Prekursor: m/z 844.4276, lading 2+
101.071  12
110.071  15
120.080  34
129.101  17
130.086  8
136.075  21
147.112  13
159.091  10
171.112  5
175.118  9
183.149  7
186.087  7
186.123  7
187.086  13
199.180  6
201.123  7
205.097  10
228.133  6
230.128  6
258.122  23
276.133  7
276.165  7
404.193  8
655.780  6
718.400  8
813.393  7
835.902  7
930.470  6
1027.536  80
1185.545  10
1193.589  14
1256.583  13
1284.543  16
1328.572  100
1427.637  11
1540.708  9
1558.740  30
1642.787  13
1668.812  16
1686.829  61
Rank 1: AWFGAQPPDLSLETR
Confidence: 0.90
Formula: C77H114N20O23; Mass error: +2.4 ppm; Matched intensity: 32%; Bond coverage: 5 of 14; Precursor neutral mass: 1686.841 Da
Labelled peaks: 1027.536: y9, 120.080: immonium F, 258.122: b2, 101.071: immonium Q, 159.091: immonium W, 175.118: y1, 718.400: y6, 404.193: int FGAQ, 276.165: y2, 835.902: parent-NH3++, 276.133: int FGA, 230.128: a2

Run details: The sample was digested using trypsin. Mass spectrometer: Q Exactive. Processing: isotope clusters collapsed and converted to charge 1; other peaks left as measured.